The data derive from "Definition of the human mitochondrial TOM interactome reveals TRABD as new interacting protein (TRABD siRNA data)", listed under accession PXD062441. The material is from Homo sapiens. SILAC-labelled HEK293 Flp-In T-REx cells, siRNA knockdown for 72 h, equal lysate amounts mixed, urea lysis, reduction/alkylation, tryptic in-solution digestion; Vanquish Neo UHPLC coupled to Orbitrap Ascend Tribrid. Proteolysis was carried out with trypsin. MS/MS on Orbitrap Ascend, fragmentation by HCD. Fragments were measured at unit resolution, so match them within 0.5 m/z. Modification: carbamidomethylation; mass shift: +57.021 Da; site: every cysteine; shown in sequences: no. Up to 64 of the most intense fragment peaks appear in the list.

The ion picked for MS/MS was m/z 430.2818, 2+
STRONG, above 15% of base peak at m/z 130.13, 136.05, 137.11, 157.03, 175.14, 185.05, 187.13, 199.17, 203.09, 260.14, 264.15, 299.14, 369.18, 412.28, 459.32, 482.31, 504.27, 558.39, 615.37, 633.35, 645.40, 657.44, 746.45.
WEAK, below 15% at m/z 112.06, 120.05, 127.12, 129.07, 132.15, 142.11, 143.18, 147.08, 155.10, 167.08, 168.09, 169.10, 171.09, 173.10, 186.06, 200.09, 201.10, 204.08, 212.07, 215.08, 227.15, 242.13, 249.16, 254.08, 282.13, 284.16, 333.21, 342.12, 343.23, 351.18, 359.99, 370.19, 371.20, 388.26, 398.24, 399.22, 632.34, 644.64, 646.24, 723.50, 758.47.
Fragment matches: 155.10 [y1], 558.39 [y5], 645.40 [y6], 758.47 [y7], 215.08 [b2], 284.16 [b3-H2O], 187.13 [a2], 646.24 [y6 isotope]
Top hit: TLSPGK[+8.0142]LK[+8.0142]
Estimated confidence: moderate